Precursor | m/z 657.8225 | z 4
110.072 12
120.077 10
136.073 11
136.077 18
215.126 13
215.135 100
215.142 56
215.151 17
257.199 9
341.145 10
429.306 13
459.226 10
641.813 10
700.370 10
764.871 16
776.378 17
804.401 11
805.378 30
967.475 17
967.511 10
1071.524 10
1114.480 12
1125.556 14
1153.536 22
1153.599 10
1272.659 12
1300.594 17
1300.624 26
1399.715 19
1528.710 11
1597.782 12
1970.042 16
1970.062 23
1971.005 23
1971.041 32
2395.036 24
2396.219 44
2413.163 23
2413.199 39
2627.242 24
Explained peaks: 110.07 [Imm-H]; 136.08 [Imm-Y]; 215.14 [y2]; 341.15 [PEN internal]; 641.81 [b11-H2O++]; 764.87 [b13++]; 776.38 [b20+++]; 804.40 [b8]; 805.38 [b21+++]; 967.48 [b9]; 1125.56 [a10]; 1153.54 [b10]; 1300.62 [b11]; 1399.72 [b12]; 1528.71 [b13]; 1597.78 [b14-H2O]
Suggested sequence: GSGSKHLHYWFVESQKDPENSPV (prob. 0.90)
Formula: C118H170N32O37
Intensity explained: 37%
Cleavages seen: 8 of 22
Source protein: Lysosomal protective protein (CTSA, P10619)
Precursor neutral mass: 2627.261 Da
Order not shown by the fragments: G1-H8, S14-N20, P22-V23

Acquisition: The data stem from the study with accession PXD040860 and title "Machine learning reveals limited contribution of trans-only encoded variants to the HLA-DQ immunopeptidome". Biological source: Homo sapiens. The experiment did not involve protease digestion of the sample. Spectra were acquired on TripleTOF 5600.